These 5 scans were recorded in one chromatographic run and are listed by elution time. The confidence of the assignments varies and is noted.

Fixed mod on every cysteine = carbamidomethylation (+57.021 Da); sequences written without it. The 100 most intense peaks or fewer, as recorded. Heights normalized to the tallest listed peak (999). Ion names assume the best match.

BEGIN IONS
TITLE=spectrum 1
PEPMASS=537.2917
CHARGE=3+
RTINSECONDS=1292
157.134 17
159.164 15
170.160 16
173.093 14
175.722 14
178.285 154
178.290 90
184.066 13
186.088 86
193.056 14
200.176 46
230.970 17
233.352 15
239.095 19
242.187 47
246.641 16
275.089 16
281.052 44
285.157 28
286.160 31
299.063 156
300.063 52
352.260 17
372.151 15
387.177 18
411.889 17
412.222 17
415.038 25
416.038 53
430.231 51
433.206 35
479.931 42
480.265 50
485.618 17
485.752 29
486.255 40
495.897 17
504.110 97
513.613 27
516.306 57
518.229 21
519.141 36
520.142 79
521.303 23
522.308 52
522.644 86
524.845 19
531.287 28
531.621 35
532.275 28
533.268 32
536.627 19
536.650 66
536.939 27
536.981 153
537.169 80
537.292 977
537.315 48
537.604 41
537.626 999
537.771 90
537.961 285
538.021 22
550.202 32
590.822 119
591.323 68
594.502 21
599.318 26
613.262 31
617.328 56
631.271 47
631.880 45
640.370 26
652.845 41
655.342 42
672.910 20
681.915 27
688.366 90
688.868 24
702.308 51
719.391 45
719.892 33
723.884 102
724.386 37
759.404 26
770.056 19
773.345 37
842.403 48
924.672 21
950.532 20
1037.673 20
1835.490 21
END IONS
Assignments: 599.32 y6+ | 842.40 y8+ | 485.75 y9++ | 590.82 y11++ | 655.34 y12++ | 719.39 y13++ | 479.93 y13+++ | 513.61 y14+++ | 173.09 b2+ | 430.23 b4+ | 640.37 b6+ | 242.19 y2-H2O+ | 531.29 precursor-H2O+++ | 531.62 precursor-NH3+++ | 537.29 precursor+++ | 480.27 y13+++ isotope | 537.63 precursor+++ isotope | 537.96 precursor+++ 2nd isotope | 591.32 y11++ isotope | 719.89 y13++ isotope
Possible peptides:
* ATKEPIKNEAN[Ammonia-loss]NGLK, probability 20%
* ATKEPIKNEANN[Ammonia-loss]GLK, probability 20%
* something unlisted, probability 60%

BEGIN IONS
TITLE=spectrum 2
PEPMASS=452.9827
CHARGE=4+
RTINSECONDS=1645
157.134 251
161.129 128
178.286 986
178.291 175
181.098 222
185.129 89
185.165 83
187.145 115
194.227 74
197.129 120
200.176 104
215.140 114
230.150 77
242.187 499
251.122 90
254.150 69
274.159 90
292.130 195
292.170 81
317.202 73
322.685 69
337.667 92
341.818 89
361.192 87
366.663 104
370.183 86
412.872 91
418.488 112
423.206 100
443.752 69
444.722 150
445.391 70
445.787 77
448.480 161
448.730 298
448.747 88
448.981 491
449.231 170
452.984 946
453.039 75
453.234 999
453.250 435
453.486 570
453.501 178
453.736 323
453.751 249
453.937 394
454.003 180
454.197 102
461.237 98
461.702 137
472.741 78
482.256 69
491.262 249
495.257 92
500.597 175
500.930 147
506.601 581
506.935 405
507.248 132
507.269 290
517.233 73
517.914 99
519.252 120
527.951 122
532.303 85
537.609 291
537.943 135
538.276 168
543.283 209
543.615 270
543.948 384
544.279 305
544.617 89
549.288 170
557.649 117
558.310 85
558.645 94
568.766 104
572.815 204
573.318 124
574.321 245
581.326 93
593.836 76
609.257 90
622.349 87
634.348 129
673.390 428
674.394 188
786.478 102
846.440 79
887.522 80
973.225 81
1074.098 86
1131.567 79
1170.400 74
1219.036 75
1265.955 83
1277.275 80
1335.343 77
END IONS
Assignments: 461.24 y4+ | 574.32 y5+ | 673.39 y6+ | 786.48 y7+ | 887.52 y8+ | 506.60 y15+++ | 549.29 y16+++ | 292.13 b2+ | 461.70 b9++ | 341.82 b10+++ | 568.77 b11++ | 507.25 b15+++ | 532.30 y10-H2O++ | 448.48 precursor-H2O++++ | 448.73 precursor-NH3++++ | 452.98 precursor++++ | 448.98 precursor-NH3++++ isotope | 449.23 precursor-NH3++++ 2nd isotope | 453.23 precursor++++ isotope | 453.49 precursor++++ 2nd isotope | 453.74 precursor++++ 3rd isotope | 506.94 y15+++ isotope | 507.27 y15+++ 2nd isotope | 674.39 y6+ isotope
Possible peptides:
* YQGGHNAGHTLVINGE[Methyl]K, probability 75%
* YQGGHNAGHTLVINGEK[Methyl], probability 10%
* something unlisted, probability 15%

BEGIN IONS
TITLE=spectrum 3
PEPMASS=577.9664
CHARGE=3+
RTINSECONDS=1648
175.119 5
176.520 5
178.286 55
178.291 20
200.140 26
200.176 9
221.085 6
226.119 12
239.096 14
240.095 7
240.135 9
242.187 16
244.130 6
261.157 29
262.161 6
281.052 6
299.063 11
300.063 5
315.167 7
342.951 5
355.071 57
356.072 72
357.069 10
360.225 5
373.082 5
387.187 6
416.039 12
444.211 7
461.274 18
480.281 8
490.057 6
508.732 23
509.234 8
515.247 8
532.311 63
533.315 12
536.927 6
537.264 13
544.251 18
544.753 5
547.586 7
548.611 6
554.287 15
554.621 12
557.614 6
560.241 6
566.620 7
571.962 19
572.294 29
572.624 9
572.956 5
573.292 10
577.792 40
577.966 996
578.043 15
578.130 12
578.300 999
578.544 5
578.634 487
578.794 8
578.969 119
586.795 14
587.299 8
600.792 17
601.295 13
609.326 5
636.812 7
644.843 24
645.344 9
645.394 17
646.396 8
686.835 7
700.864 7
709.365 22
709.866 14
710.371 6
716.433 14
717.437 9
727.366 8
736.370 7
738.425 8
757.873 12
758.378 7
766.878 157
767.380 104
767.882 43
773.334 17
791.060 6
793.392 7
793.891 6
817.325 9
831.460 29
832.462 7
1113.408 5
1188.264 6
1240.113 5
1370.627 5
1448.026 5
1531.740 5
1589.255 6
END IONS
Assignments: no assignments
Possible peptides: unknown

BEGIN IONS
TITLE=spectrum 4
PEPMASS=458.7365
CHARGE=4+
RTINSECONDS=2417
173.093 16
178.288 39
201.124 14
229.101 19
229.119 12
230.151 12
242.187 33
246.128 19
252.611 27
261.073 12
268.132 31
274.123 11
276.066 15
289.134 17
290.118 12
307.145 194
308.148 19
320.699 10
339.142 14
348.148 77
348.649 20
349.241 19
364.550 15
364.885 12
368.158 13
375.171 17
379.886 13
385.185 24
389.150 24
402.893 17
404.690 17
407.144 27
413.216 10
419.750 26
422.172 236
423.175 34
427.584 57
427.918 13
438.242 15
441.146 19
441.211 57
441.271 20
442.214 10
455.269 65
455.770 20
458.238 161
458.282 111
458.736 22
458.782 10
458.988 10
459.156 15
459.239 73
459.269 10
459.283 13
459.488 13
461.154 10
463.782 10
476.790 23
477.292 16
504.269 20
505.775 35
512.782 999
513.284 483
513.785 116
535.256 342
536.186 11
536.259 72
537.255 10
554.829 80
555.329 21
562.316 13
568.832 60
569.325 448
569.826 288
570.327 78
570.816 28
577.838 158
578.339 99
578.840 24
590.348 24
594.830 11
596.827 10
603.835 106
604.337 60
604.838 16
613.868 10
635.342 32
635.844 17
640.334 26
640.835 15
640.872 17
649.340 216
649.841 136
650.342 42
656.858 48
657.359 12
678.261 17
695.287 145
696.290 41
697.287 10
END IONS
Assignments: 307.15 y2+ | 422.17 y3+ | 535.26 y4+ | 268.13 y4++ | 695.29 y5+ | 348.15 y5++ | 404.69 y6++ | 320.70 b5++ | 419.75 b7++ | 455.27 b8++ | 512.78 b9++ | 569.33 b10++ | 379.89 b10+++ | 649.34 b11++ | 289.13 y2-H2O+ | 290.12 y2-NH3+ | 678.26 y5-NH3+ | 339.14 y5-H2O++ | 504.27 b9-NH3++ | 640.33 b11-H2O++ | 458.74 precursor++++ | 173.09 int TA | 201.12 int DL-CO | 229.12 int DL | 246.13 int LC-CO | 274.12 int LC | 276.07 int DC | 389.15 int DLC | 308.15 y2+ isotope | 348.65 y5++ isotope | 423.18 y3+ isotope | 455.77 b8++ isotope | 458.99 precursor++++ isotope | 513.28 b9++ isotope | 513.79 b9++ 2nd isotope | 536.26 y4+ isotope | 569.83 b10++ isotope | 570.33 b10++ 2nd isotope | 640.84 b11-H2O++ isotope | 649.84 b11++ isotope | 650.34 b11++ 2nd isotope | 696.29 y5+ isotope | 697.29 y5+ 2nd isotope
Possible peptides:
* RLE[Methyl]ARPTADLCIDCK, probability 40%
* RLEAR[Methyl]PTADLCIDCK, probability 25%
* R[Methyl]LEARPTADLCIDCK, probability 20%
* something unlisted, probability 15%

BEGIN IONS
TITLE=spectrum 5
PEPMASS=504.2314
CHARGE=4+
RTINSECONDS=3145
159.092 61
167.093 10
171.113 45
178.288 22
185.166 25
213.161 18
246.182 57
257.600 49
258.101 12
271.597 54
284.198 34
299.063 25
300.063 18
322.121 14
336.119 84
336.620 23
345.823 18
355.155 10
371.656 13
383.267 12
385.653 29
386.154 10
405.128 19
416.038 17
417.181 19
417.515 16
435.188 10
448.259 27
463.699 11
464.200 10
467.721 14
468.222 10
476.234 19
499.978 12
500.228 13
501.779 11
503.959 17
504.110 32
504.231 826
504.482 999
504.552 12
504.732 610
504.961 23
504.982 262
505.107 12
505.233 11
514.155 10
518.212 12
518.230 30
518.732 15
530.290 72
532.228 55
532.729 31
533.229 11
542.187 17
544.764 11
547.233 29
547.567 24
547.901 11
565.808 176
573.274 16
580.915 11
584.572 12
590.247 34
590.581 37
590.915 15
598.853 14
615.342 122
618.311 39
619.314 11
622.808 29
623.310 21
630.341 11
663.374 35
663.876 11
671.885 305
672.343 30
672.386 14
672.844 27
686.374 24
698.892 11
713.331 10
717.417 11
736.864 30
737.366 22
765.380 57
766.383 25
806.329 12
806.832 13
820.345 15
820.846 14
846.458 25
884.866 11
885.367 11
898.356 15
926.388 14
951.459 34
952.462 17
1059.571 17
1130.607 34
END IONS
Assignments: 246.18 y2+ | 618.31 y5+ | 765.38 y6+ | 951.46 y7+ | 476.23 y7++ | 544.76 y8++ | 573.27 y9++ | 622.81 y10++ | 672.34 y11++ | 736.86 y12++ | 405.13 b4+ | 542.19 b5+ | 271.60 b5++ | 336.12 b6++ | 385.65 b7++ | 435.19 b8++ | 926.39 b9+ | 463.70 b9++ | 532.23 b10++ | 355.16 b10+++ | 417.18 b11+++ | 820.35 b14++ | 547.23 b14+++ | 884.87 b15++ | 590.25 b15+++ | 467.72 y7-NH3++ | 499.98 precursor-NH3++++ | 504.23 precursor++++ | 159.09 immonium W | 336.62 b6++ isotope | 386.15 b7++ isotope | 417.52 b11+++ isotope | 464.20 b9++ isotope | 468.22 y7-NH3++ isotope | 500.23 precursor-NH3++++ isotope | 504.48 precursor++++ isotope | 504.73 precursor++++ 2nd isotope | 504.98 precursor++++ 3rd isotope | 532.73 b10++ isotope | 533.23 b10++ 2nd isotope | 547.57 b14+++ isotope | 547.90 b14+++ 2nd isotope | 590.58 b15+++ isotope | 590.92 b15+++ 2nd isotope | 619.31 y5+ isotope | 623.31 y10++ isotope | 672.84 y11++ isotope | 737.37 y12++ isotope | 766.38 y6+ isotope | 820.85 b14++ isotope | 885.37 b15++ isotope | 952.46 y7+ isotope
Possible peptides:
* M[Oxidation]S[Dehydrated]MGHEVVGHWFNEEVK, probability 60%
* MS[Dehydrated]M[Oxidation]GHEVVGHWFNEEVK, probability 25%
* something unlisted, probability 15%

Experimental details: The sample was taken from Escherichia coli. Sample details: fraction: peptide SEC fraction 10. Digestion: trypsin. Peptides were fragmented with HCD and the spectra were recorded on Orbitrap Fusion Lumos.